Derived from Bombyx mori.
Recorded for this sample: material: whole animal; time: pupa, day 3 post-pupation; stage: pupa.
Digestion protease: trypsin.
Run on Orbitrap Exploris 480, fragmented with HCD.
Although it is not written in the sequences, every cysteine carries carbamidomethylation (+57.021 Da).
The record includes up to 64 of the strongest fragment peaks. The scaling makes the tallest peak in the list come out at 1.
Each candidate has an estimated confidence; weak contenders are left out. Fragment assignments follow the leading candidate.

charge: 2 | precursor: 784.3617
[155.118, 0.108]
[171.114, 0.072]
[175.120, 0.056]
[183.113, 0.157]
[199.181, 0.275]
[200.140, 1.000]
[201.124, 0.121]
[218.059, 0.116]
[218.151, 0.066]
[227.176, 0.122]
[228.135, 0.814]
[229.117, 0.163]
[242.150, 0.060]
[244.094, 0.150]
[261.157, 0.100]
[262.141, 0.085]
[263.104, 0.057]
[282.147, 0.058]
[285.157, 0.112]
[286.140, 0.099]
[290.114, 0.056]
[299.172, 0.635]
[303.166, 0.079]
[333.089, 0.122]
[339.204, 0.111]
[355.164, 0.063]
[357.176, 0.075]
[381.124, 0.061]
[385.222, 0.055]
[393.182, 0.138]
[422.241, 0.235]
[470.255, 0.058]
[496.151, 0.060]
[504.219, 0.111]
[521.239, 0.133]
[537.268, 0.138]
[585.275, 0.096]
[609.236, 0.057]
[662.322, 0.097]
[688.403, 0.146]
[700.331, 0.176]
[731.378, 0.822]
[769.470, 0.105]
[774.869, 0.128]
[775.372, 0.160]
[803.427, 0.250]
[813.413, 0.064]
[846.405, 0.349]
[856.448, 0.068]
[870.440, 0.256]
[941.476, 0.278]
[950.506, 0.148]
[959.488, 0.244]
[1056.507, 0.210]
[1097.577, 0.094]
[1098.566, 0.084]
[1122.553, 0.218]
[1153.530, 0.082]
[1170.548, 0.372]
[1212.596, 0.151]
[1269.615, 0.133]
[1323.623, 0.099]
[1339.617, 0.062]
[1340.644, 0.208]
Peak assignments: a2 at 201.124 | b2 at 229.117 | y2 at 262.141 | b3 at 286.140 | DGC internal at 333.089 | PIQ internal at 339.204 | GCY internal at 381.124 | y3 at 393.182 | DGCY internal at 496.151 | y4-NH3 at 504.219 | y4 at 521.239 | PIQMD internal at 585.275 | b5 at 609.236 | y6 at 731.378 | y7 at 846.405 | y8-H2O at 941.476 | y8 at 959.488 | y9 at 1122.553 | y11 at 1339.617
Best match: LDGCYIDPIQMDK
Confidence in the match: almost certain
Elemental formula: C67H106N16O23S2
Mass error: +1.9 ppm
Intensity explained: 30%
Protein: Alpha-galactosidase (692881, Q2F5Z9)
Residues: 154-166
Species: Bombyx mori